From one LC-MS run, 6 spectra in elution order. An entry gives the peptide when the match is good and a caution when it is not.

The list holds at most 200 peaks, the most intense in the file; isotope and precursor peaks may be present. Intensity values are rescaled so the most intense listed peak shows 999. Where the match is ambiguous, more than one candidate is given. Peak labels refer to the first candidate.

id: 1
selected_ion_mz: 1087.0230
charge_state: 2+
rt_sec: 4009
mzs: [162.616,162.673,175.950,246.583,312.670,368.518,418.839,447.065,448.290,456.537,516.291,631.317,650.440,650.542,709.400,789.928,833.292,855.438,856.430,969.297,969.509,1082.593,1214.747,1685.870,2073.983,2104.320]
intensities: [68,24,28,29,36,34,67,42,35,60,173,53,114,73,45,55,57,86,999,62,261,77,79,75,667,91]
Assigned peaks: 516.291: y4, 631.317: y5 +N(deam), 856.430: y7 +PQ, 969.509: y8 +I, 1082.593: y9 +I
Candidates, best first:
* NTSDANSC(cam)QIIIPQN(deam)QVNR (good)

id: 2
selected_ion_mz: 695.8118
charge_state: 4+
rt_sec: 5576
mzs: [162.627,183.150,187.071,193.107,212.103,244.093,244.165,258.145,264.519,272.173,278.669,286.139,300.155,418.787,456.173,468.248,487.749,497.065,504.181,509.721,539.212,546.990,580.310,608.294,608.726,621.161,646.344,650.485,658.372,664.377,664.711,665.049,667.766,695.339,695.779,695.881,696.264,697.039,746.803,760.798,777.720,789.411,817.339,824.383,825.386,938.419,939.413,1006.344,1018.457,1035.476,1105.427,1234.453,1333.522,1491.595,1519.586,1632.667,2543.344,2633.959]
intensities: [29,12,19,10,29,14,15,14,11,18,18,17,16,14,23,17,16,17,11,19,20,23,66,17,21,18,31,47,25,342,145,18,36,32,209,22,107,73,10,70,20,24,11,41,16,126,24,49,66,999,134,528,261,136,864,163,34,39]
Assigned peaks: 580.310: y5, 824.383: y7 +ED, 938.419: y8 +N, 1035.476: y9 +P, 1006.344: b8, 1105.427: b9 +V, 1234.453: b10 +E, 1333.522: b11 +V, 1519.586: b13 +GE, 1632.667: b14 +L, 258.145: y2-17, 1018.457: y9-17, 509.721: y9-17^2, 608.726: b10-18^2, 1491.595: a13, 187.071: int(GE), 212.103: int(PN), 244.093: int(DQ), 286.139: int(EVG), 300.155: int(GEL), 456.173: int(PNED), 825.386: y7 iso1
Candidates, best first:
* N(deam)DQEHHEDVEVGELLPNEDGTFQK (fair)

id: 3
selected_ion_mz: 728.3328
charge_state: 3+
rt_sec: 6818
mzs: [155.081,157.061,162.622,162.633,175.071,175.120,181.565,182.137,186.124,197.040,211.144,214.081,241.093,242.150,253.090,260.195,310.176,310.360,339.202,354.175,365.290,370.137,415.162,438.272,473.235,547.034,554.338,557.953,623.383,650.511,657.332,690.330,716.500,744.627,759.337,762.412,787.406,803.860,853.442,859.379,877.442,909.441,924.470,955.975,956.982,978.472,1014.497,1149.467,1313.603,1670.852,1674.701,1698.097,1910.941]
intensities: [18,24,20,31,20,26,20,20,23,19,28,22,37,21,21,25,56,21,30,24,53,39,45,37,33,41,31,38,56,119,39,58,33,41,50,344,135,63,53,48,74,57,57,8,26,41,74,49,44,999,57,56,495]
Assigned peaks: 310.176: y2 +YK, 762.412: y7, 877.442: y8 +D, 1014.497: y9 +H, 657.332: y12^2 +DIA, 787.406: y14^2 +FL, 1670.852: y15 +P, 175.071: b2 +SS, 1910.941: y18-98, 955.975: y18-98^2, 157.061: b2-18, 214.081: b3-18, 415.162: b5-98, 242.150: int(AAV), 354.175: int(PNAA)
Candidates, best first:
* SSGS(ph)NPFLDIAHDPNAAVYK (tentative)
* S(ph)SGSNPFLDIAHDPNAAVYK (speculative)
* SS(ph)GSNPFLDIAHDPNAAVYK (speculative)

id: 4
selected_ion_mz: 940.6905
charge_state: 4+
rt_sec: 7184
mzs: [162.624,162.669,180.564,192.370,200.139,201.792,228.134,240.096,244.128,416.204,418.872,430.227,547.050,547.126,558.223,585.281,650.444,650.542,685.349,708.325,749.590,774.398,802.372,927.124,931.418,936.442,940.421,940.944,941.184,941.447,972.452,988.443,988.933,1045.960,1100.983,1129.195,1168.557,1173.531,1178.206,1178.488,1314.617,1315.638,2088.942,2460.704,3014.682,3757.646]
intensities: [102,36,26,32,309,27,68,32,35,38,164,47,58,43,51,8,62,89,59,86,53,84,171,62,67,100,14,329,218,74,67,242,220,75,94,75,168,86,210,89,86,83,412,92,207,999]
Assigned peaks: 774.398: y7, 1168.557: y11, 988.443: y18^2, 2088.942: y19 +L, 1173.531: y21^2 +EQ, 228.134: b2 +NI, 1314.617: b11, 200.139: a2
Candidates, best first:
* NIFESFKDYVAVEQLDGDNKYDAGEHGLQEAEK isolated at M+1 (tentative)

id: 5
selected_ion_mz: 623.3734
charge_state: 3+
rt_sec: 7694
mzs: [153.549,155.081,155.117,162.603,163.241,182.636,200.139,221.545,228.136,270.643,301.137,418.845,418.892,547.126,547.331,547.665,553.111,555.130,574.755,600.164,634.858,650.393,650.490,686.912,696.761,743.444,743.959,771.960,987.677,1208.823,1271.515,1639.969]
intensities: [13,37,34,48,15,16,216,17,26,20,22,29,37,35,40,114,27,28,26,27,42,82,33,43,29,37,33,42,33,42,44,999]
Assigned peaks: 686.912: y12^2, 743.444: y13^2 +I, 771.960: y14^2 +G, 1639.969: y15 +P, 547.331: y15^3, 228.136: b2 +NI, 200.139: a2, 155.081: int(PG), 547.665: y15^3 iso1
Candidates, best first:
* NIPGITLQSVSRLDLLK isolated at M+1 (fair)

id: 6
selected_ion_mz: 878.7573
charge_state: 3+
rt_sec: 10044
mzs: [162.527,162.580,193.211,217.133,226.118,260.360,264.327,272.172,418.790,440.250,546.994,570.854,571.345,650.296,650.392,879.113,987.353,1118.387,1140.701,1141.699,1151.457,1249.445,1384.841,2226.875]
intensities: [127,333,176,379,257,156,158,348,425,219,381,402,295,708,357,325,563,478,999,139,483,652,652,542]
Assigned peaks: 1140.701: y11, 570.854: y11^2, 1384.841: y13 +PF, 987.353: b8, 1118.387: b9 +M, 1249.445: b10 +M, 571.345: y5-17, 226.118: int(PGA), 440.250: int(PGATI), 1141.699: y11 iso1
Candidates, best first:
* RANSY(ph)EDAMMPFPGATIISQLLK isolated at M+1 (tentative)
* RANS(ph)YEDAMMPFPGATIISQLLK isolated at M+1 (speculative)

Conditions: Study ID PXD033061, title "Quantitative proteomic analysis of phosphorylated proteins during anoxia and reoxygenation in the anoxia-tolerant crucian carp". The sample was sourced from Carassius carassius. The study asks how protein phosphorylation in the brain and liver of the anoxia-tolerant crucian carp changes during anoxia and reoxygenation. Fish were kept 5 days in normoxia, 5 days in anoxia, or 5 days in anoxia followed by 1 day of reoxygenation, and phosphopeptides were quantified label-free. This deposit holds only brain runs. Recorded for this sample: material: brain; extract: phosphopeptides (TiO2 enrichment). The protease here was trypsin. What were the spectra measured on? Q Exactive.